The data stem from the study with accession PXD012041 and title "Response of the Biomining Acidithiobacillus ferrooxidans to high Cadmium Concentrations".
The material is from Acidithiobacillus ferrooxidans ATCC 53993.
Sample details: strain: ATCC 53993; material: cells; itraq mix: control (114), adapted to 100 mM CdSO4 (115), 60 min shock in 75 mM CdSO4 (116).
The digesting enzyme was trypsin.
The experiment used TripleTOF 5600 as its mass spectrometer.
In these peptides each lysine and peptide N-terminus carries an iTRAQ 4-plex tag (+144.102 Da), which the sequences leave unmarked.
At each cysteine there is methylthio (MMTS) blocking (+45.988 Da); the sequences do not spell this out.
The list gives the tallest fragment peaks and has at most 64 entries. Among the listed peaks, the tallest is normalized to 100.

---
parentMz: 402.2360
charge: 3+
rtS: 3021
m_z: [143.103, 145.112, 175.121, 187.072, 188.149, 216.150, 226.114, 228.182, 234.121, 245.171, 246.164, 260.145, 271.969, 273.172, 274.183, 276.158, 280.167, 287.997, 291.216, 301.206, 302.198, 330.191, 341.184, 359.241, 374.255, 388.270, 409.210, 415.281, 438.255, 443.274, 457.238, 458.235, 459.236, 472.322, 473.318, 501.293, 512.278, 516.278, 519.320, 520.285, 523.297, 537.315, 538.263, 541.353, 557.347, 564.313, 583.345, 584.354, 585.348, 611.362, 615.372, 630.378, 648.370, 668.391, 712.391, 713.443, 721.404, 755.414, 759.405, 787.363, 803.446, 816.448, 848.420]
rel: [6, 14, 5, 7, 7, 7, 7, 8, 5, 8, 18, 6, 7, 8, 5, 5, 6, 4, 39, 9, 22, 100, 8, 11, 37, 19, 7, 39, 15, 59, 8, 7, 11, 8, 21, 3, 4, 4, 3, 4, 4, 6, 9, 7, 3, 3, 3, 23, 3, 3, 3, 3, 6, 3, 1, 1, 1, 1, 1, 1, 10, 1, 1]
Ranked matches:
1. AGGIPQVM(ox)K: confident, 99%
Modifications: oxidation on M8; Explained intensity: 56%; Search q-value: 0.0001; Organism: Acidithiobacillus ferrooxidans; Measured neutral mass: 1203.686 Da; Order not shown by the fragments: P5-Q6
Fragment matches: b3+ (330.191) | b4+ (443.274) | y1+ (291.216) | a4+ (415.281) | y2-CH4SO+ (374.255) | a3+ (302.198) | y2+ (438.255) | whole tag (145.112) | a2+ (245.171) | b2+ (273.172) | a1+ (188.149) | b1+ (216.150) | y3+ (537.315) | y1-NH3+ (274.183) | y3-NH3+ (520.285) | b6+ (668.391)